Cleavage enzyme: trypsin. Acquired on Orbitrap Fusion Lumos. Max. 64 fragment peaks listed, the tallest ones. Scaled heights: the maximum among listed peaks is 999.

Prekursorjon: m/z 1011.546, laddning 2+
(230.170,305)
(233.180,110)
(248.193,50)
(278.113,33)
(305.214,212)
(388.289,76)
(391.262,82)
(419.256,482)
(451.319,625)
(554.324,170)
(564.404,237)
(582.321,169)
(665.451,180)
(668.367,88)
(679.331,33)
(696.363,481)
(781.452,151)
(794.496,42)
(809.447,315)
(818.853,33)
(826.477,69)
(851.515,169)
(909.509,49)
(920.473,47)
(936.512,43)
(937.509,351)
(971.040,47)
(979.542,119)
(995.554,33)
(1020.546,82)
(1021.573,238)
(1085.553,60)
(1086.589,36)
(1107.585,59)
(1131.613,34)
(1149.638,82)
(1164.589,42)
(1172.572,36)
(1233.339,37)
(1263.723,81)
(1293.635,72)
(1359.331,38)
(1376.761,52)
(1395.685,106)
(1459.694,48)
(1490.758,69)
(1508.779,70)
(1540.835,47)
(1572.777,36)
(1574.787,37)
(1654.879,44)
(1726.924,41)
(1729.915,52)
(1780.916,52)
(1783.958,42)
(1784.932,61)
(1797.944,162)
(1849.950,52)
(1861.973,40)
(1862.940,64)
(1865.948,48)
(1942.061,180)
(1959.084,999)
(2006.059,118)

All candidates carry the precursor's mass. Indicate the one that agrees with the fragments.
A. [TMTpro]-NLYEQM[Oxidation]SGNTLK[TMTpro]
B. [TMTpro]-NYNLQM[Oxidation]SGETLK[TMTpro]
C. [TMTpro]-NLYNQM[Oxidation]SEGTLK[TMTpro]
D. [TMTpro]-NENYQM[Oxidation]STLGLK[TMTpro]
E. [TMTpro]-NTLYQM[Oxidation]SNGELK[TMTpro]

B
Looking at matched b and y ions, we get 5 for A, 10 for B, 8 for C, 3 for D and 3 for E.

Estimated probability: 0.99
Marked peaks: 451.319 [y1+], 419.256 [b1+], 696.363 [b3+], 937.509 [b5+], 809.447 [b4+], 564.404 [y2+], 305.214 [whole tag], 665.451 [y3+], 554.324 [a2+], 582.321 [b2+], 851.515 [y5+], 781.452 [a4+], 979.542 [prec-CH4SO++], 668.367 [a3+], 391.262 [a1+], 1020.546 [b6-CH4SO+], 1149.638 [y8-CH4SO+], 1293.635 [b9-CH4SO+], 1376.761 [y10-CH4SO+], 909.509 [a5+], 920.473 [b5-NH3+], 1164.589 [b8-CH4SO+], 794.496 [y4+], 278.113 [internal YN], 679.331 [b3-NH3+]